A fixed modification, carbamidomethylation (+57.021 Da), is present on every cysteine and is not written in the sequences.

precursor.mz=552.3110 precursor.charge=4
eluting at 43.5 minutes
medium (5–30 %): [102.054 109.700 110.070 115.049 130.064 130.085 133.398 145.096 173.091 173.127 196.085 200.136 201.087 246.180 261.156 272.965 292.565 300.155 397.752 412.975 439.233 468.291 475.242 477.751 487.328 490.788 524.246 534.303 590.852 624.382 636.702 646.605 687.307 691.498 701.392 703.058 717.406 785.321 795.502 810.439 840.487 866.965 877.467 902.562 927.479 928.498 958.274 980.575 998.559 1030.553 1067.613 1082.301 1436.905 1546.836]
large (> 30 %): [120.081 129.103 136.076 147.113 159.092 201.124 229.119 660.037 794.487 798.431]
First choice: VEAGGLKELEISWGLHQIVK
Reliability: 0.99
Modified residues: none | Chemical formula: C101H164N26O29 | Calculated monoisotopic mass: 2205.2158 Da | Precursor mass error: -0.4 ppm | Explained intensity: 59% | Cleavages seen: 12 of 19 | Protein: N-terminal kinase-like protein (SCYL1, Q96KG9) | Protein's organism: Homo sapiens | Order not fixed by the main ion series: G4-L6, K7-E10, G14-L15, Q17-I18
Ion assignments: a2 201.12, y1-H2O 129.10, b2 229.12, y1 147.11, imm W 159.09, y18^3 660.04, y7 794.49, y9 1067.61, y8 980.58, imm E 102.05, y19^3 703.06, y8^2 490.79, y9^2 534.30, y2 246.18, y5 624.38, imm H 110.07, y1-NH3 130.09, y4 487.33, y10^2 590.85, internal-EA-CO 173.09, b19^2 1030.55, y14^2 840.49, b3 300.16, y7^2 397.75, internal-GG 115.05, internal-EA 201.09

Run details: Organism: Homo sapiens. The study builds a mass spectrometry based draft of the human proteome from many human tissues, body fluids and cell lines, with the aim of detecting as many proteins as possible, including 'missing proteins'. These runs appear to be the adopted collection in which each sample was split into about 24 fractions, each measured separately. Proteolysis: trypsin. Fragmentation mode: HCD.